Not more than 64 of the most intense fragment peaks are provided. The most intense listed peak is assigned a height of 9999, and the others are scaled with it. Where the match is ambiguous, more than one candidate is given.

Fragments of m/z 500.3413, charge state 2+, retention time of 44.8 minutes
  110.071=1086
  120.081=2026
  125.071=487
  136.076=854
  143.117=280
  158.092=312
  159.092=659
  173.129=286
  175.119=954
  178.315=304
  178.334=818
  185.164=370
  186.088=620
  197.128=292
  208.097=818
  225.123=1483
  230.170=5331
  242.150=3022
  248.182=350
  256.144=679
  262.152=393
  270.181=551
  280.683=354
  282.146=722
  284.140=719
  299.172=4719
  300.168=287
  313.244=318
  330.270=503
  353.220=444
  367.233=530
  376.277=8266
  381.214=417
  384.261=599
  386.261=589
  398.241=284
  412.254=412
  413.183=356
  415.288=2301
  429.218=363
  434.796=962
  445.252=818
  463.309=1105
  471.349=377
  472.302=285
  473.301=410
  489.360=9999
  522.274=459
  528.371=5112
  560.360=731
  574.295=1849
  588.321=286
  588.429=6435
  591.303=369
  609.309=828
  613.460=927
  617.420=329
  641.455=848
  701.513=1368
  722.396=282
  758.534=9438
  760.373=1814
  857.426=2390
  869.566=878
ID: LQGLVLK(tmt), 98%
PTMs: a TMT 6/10/11-plex tag on K7; Precursor error: -1.1 ppm; Matched intensity: 59%; Backbone bonds with an ion: 5 of 6; Source protein: Serine/threonine-protein kinase Nek9 (NEK9, Q8TD19); Protein positions: 902-908; Order taken from the database: L1-Q2
Interpreted peaks:
y(2)	489.360
y(5)	758.534
y(1)	376.277
y(3)	588.429
tag ion	230.170
b(3)	299.172
b(2)	242.150
b(2)-NH3	225.123
y(4)	701.513
y(6)-NH3	869.566
b(3)-NH3	282.146
QG internal	186.088
a(4)	384.261
GLV internal	270.181
b(4)	412.254
y(2)-H2O	471.349
QG-CO internal	158.092
QGLV internal	398.241

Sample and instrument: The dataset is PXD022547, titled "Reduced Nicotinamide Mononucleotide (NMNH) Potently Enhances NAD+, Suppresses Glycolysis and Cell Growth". The sample derives from Homo sapiens. Protein cleavage by trypsin. Fragment spectra were generated by HCD and measured on Orbitrap Fusion Lumos.